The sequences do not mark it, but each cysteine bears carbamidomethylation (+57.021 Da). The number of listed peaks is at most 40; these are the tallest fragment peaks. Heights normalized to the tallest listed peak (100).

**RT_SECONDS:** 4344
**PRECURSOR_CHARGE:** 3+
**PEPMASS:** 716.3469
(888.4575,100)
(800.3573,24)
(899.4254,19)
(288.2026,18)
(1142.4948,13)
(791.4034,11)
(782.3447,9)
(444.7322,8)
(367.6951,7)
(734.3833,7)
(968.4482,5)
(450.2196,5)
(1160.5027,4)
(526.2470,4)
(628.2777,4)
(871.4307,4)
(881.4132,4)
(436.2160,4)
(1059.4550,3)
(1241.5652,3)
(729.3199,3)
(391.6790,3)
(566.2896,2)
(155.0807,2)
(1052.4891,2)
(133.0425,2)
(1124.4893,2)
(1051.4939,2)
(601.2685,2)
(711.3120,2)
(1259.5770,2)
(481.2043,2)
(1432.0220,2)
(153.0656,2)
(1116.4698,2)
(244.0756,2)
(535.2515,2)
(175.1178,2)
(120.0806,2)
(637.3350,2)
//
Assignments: 888.4575 is y8 | 800.3573 is b7 | 899.4254 is b8 | 288.2026 is y2 | 1142.4948 is b10-H2O | 791.4034 is y7 | 782.3447 is b7-H2O | 444.7322 is y8++ | 367.6951 is y6++ | 734.3833 is y6 | 450.2196 is b8++ | 1160.5027 is b10 | 628.2777 is b5 | 871.4307 is y8-NH3 | 881.4132 is b8-H2O | 436.2160 is y8-NH3++ | 1059.4550 is b9 | 1241.5652 is b11-H2O | 729.3199 is b6 | 391.6790 is b7-H2O++ | 566.2896 is y4 | 155.0807 is int(PG) | 133.0425 is imm C(cam) | 711.3120 is b6-H2O | 1259.5770 is b11 | 481.2043 is b4 | 175.1178 is y1 | 120.0806 is imm F | 637.3350 is y5
Top hit: EVDHFTAVCTVPGPAYDLR
ID confidence: confident, 99%
Runners-up: none
PTMs: only the fixed ones | Precursor mass error: +1.6 ppm | Protein match: Uncharacterized protein (TGME49_230850, A0A125YFA7) | Observed mass: 2146.019 Da

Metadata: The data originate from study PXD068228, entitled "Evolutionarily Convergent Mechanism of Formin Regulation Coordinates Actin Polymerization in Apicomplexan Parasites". Material from Toxoplasma gondii ME49 was analysed. Sample conditions: strain: ME49; extract: in-gel tryptic digest. The digest was prepared with trypsin. Run on Orbitrap Eclipse.